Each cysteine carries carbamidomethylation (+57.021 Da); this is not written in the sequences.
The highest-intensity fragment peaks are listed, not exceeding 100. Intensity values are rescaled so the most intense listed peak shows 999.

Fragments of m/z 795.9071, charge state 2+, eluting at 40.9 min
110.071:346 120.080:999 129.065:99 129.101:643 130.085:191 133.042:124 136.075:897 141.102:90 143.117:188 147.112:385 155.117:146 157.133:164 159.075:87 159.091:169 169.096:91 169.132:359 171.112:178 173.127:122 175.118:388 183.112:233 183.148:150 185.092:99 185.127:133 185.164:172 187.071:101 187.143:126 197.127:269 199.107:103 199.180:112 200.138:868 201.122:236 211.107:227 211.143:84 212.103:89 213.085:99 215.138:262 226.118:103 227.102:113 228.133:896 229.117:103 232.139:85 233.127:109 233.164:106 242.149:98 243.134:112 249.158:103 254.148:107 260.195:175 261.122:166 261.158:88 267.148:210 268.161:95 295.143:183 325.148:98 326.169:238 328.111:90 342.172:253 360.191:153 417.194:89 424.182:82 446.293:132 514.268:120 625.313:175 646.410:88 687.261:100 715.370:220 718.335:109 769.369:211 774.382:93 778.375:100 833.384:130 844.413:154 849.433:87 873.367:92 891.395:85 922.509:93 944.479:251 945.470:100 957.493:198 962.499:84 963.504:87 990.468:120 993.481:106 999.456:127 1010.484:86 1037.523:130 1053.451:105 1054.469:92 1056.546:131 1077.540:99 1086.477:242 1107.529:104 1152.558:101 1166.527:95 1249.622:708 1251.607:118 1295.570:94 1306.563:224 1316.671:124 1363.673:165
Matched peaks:
- y1, 147.112
- y2, 260.195
- y4, 446.293
- y6, 646.410
- y8, 922.509
- y10, 1152.558
- y11, 1249.622
- y11^2, 625.313
- y12, 1363.673
- b2, 228.133
- b3, 342.172
- y1-H2O, 129.101
- y1-NH3, 130.085
- b2-NH3, 211.107
- b3-NH3, 325.148
- a2, 200.138
- internal PDD, 328.111
- internal ETVS, 417.194
- imm F, 120.080
Shortlist:
1. NLNPDDFETVSVLK, 99%
Modifications: none | Elemental formula: C70H111N17O25 | Measured neutral mass: 1589.800 Da | Residues whose order the peaks leave open: N1-L2, F7-E8, T9-V10, S11-V12

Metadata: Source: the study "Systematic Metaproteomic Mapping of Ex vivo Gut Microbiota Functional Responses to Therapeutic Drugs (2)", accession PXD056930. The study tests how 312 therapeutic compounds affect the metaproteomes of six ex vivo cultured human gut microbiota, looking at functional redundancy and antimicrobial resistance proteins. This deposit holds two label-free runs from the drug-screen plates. Experimental condition: organism: human gut metagenome; material: feces (ex vivo cultured gut microbiota). The sample was digested using trypsin. Measured on Orbitrap Exploris 480 (HCD).